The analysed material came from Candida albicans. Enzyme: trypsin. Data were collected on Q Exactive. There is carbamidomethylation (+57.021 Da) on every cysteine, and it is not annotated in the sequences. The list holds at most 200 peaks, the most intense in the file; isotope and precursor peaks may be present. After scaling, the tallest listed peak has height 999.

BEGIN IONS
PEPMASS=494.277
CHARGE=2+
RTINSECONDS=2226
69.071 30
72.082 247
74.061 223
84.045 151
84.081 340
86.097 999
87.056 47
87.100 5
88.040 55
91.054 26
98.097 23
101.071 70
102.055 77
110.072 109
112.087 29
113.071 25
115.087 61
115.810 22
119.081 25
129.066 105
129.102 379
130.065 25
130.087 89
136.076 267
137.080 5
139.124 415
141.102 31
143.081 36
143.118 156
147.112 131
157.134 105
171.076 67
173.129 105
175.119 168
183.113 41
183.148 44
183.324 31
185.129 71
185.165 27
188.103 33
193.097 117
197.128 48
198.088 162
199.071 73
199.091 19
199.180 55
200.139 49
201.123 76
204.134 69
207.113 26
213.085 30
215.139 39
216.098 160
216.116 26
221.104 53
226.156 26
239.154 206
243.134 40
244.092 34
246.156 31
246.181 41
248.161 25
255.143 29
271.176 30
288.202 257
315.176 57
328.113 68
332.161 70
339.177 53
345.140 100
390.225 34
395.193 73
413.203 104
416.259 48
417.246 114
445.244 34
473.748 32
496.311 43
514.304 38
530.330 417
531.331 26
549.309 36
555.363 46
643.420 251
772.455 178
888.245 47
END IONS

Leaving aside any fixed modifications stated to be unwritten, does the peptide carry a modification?
No.

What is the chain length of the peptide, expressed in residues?
Residue count: 8.

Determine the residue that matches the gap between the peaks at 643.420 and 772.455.
Gap of 129.035 observed, consistent with residue mass 129.043 for glutamate (E).

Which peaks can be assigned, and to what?
y1 +R	175.119
y2 +L	288.202
y3 +E	417.246
y4 +I	530.330
y5 +I	643.420
y6 +E	772.455
b2 +TN	216.098
b3 +E	345.140
y2-NH3	271.176
b2-H2O	198.088
b2-NH3	199.071
b3-NH3	328.113
a1	74.061
a2	188.103
Imm-E-H2O	84.045
Imm-L/I	86.097
Imm-N	87.056
Imm-E	102.055
Imm-R-NH3	112.087
Imm-L/I 13C	87.100
b2-H2O 13C	199.091
y4 13C	531.331

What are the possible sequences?
* TNEIIELR	0.99

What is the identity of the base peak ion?
The ion observed at m/z 86.097 is Imm-L/I. It represents the immonium ion of leucine or isoleucine.

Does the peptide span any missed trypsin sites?
No site was missed.